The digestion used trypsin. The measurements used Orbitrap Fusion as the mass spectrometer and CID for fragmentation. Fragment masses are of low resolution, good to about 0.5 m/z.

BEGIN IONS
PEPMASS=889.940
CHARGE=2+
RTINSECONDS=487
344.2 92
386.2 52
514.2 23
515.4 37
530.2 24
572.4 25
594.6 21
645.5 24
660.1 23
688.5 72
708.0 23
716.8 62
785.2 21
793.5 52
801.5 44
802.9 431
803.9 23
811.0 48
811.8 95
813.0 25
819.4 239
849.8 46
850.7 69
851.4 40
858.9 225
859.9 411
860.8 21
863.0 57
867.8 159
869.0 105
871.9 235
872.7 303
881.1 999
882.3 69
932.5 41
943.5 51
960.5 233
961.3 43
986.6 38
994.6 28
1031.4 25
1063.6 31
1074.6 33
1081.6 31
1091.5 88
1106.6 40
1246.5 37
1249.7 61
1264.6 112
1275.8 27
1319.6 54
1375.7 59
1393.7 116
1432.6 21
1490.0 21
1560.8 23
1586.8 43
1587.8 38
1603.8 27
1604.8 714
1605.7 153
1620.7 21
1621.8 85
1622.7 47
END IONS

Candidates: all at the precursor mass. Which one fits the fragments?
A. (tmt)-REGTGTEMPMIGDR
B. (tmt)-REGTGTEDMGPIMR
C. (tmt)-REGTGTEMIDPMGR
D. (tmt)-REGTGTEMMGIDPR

Choice A ((tmt)-REGTGTEMPMIGDR). b and y ion matches: 18 for A, 10 for B, 14 for C and 12 for D.

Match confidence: 0.99
Matched peaks: 386.2 -> b1; 515.4 -> b2; 572.4 -> b3; 645.5 -> a4; 688.5 -> y6; 801.5 -> y7-H2O; 802.9 -> b13++; 819.4 -> y7; 881.1 -> precursor-H2O++; 932.5 -> a7; 943.5 -> b7-NH3; 960.5 -> b7; 961.3 -> b7 isotope; 1063.6 -> a8; 1074.6 -> b8-NH3; 1091.5 -> b8; 1106.6 -> y10; 1264.6 -> y12; 1319.6 -> b10; 1375.7 -> y13-H2O; 1393.7 -> y13; 1432.6 -> b11; 1586.8 -> b13-H2O; 1604.8 -> b13; 1605.7 -> b13 isotope